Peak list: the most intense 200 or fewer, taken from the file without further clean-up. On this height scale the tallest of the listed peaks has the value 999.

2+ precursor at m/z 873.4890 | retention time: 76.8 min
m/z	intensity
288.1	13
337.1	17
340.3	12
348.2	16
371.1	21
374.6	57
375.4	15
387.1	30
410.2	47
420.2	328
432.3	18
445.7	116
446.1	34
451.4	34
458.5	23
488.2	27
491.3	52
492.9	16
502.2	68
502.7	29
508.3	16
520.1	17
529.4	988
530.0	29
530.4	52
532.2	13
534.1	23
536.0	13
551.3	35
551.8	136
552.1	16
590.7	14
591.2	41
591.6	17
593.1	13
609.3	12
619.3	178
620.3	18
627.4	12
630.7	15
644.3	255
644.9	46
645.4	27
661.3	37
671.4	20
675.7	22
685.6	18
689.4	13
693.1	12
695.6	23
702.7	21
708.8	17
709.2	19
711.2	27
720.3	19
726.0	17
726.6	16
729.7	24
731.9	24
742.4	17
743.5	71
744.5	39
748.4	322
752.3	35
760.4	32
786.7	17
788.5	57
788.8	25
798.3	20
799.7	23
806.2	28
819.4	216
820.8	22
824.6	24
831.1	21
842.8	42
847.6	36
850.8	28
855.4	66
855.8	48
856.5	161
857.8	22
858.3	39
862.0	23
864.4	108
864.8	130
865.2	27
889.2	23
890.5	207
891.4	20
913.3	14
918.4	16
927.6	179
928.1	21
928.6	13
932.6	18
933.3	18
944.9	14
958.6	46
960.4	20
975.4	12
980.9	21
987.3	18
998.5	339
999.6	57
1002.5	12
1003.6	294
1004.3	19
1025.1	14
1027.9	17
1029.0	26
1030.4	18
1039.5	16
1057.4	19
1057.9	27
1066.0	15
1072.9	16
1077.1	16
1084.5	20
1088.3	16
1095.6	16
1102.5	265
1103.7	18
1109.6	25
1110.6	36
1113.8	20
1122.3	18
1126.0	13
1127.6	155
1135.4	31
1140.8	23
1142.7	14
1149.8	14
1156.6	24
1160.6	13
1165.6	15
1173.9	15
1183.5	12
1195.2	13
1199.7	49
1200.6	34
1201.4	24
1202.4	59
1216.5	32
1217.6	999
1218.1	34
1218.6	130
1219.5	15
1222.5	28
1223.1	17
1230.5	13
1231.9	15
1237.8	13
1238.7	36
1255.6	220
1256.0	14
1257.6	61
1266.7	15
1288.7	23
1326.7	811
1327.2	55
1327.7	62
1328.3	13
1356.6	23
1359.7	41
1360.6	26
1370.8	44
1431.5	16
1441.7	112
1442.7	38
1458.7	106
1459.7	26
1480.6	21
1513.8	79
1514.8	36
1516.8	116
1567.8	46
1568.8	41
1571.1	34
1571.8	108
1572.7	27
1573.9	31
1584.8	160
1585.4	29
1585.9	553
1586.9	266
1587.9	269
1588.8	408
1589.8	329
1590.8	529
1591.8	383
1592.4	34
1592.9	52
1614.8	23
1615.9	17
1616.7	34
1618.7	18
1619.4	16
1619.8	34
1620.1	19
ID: [TMTpro]-DAQEAALVDAAVLR
Match probability: 99%
Other candidates: -
PTMs: a TMTpro tag on the N-terminus
Molecular formula: C69[13C]7H129N19[15N]2O25
Bonds covered: 13 of 13
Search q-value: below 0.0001
Species: Streptomyces formicae
Neutral mass: 1744.963 Da
Residues whose order the peaks leave open: none
Fragment annotation: y5 529.4, y6 +D 644.3, y7 +V 743.5, y8 +L 856.5, y9 +A 927.6, y10 +A 998.5, y11 +E 1127.6, y12 +Q 1255.6, y13 +A 1326.7, b1 +[TMTpro]-D 420.2, b2 +A 491.3, b3 +Q 619.3, b4 +E 748.4, b5 +A 819.4, b6 +A 890.5, b7 +L 1003.6, b8 +V 1102.5, b9 +D 1217.6, b10 +A 1288.7, b11 +A 1359.7, b12 +V 1458.7, b13 +L 1571.8, y11-H2O 1109.6, y11-NH3 1110.6, y12-NH3 1238.7, b8-H2O 1084.5, b9-H2O 1199.7, b12-NH3 1441.7, a3 591.2, prec-H2O++ 864.8, b3 isotope 620.3, y7 isotope 744.5, b6 isotope 891.4, y10 isotope 999.6, b8 isotope 1103.7, b11 isotope 1360.6, b12-NH3 isotope 1442.7, b12 isotope 1459.7, b13 isotope 1572.7

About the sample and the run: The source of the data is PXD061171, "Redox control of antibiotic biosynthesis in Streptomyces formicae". Source organism: Streptomyces formicae. Sample details: material: whole-cell biomass; medium: SFM agar; time: 5 days growth. Digestion enzyme: trypsin. Precursors were fragmented using CID; instrument: Orbitrap Eclipse. Expect fragment mass errors of up to 0.5 m/z.